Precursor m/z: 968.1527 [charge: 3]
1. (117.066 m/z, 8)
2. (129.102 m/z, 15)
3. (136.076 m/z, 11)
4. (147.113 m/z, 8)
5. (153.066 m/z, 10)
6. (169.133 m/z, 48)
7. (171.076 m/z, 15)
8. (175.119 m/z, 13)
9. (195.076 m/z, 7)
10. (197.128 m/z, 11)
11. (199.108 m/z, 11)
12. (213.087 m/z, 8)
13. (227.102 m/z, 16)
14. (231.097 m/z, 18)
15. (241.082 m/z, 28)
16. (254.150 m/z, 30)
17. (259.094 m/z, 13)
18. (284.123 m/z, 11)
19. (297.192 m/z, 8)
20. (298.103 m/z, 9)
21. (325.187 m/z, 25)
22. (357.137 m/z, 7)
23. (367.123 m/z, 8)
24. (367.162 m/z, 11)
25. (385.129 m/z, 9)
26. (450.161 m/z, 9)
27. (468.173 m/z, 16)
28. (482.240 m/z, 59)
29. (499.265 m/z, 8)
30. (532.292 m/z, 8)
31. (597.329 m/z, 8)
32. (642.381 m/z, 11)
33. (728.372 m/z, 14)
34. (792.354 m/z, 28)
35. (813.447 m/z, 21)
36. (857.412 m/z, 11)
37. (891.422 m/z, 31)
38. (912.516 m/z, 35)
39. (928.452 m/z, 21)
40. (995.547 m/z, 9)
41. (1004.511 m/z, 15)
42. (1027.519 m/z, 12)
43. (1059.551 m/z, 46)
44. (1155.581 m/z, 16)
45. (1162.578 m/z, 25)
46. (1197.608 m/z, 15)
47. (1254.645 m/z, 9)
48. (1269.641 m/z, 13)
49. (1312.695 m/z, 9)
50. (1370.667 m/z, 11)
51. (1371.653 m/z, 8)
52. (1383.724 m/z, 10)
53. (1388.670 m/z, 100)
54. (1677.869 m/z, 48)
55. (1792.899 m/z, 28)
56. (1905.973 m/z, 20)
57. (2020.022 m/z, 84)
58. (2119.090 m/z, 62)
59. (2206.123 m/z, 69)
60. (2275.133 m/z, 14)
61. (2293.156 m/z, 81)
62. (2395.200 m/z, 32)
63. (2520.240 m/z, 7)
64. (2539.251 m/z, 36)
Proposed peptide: KATLEVGNVM[Oxidation]PVGAMPEGTIVC[Carbamidomethyl]NLEEK
Match probability: 0.90
Mods: oxidation on M10 and carbamidomethylation on C22; Molecular formula: C123H208N32O42S3; Monoisotopic mass: 2901.4286 Da; Matched intensity: 32%; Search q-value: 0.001; From protein: Large ribosomal subunit protein uL2 (RpL8, Q95V39); Residues: 93-119; Protein's organism: Spodoptera frugiperda; Neutral mass: 2901.436 Da; Order taken from the database: K1-V6, G7-N8, P11-G13, P16-E17, G18-T19, C22-E26
Peak annotations: 129.102 is y1-18 | 147.113 is y1 | 254.150 is int PVG | 284.123 is int PEG | 325.187 is int PVGA | 642.381 is b6 | 792.354 is y6 | 813.447 is b8 | 891.422 is y7 | 912.516 is b9 | 995.547 is b10-64 | 1004.511 is y8 | 1059.551 is b10 | 1162.578 is y10 | 1312.695 is b13 | 1370.667 is y12-18 | 1371.653 is y12-17 | 1383.724 is b14 | 1388.670 is y12

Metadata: The study's record names Spodoptera frugiperda and Trichoplusia ni. Conditions of this sample: strain: Sf21; material: cells; extract: tryptic peptides, high pH reversed-phase prefractionated; method: MaxQuant Andromeda peak list, HCD FTMS. Enzymatic digestion was performed using trypsin. Fragment m/z values are singly charged equivalents where a charge could be assigned, and as recorded otherwise.